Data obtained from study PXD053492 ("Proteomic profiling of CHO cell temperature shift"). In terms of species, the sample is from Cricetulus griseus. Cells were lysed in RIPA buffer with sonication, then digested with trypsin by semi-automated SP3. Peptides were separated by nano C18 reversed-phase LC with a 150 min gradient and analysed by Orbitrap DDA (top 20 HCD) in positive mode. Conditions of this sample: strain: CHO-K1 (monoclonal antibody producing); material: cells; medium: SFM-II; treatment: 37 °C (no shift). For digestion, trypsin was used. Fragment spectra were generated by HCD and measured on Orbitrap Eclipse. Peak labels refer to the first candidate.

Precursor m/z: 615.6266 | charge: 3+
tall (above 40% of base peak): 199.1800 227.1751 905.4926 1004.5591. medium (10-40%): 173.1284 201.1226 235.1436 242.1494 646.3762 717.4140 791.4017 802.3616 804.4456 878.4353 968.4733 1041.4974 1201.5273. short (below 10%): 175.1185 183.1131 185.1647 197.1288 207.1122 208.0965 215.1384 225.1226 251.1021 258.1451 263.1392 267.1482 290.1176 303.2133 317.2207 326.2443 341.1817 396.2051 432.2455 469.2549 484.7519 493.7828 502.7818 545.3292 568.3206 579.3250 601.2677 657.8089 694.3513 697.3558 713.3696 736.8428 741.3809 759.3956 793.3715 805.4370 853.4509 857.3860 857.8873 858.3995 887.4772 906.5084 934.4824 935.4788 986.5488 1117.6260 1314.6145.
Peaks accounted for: 175.1185 y1 +R, 303.2133 y2 +K, 579.3250 y4 +FE, 694.3513 y5 +D, 791.4017 y6 +P, 396.2051 y6++, 878.4353 y7 +S, 1041.4974 y8 +Y, 1201.5273 y9 +C[+57.0215], 601.2677 y9++, 1314.6145 y10 +L, 657.8089 y10++, 736.8428 y12++ +GT, 802.3616 y13++ +M, 242.1494 b2 +IQ, 857.3860 y14-H2O++, 857.8873 y14-NH3++, 225.1226 b2-NH3, 290.1176 int(MGT)
Leading candidate: IQMGTLC[+57.0215]YSPDFEKR, probability 99%
Mods: carbamidomethylation on C7
Explained intensity: 27%
Cleavages seen: 11 of 14
Measured neutral mass: 1843.858 Da
Residues the ladder does not order: I1-Q2, G4-T5, F12-E13
Looks chimeric with: LIVTSATLDAVK (2+), giving 227.1751 b2, 326.2443 b3, 432.2455 y4, 545.3292 y5, 646.3762 y6, 717.4140 y7, 804.4456 y8, 905.4926 y9, 1004.5591 y10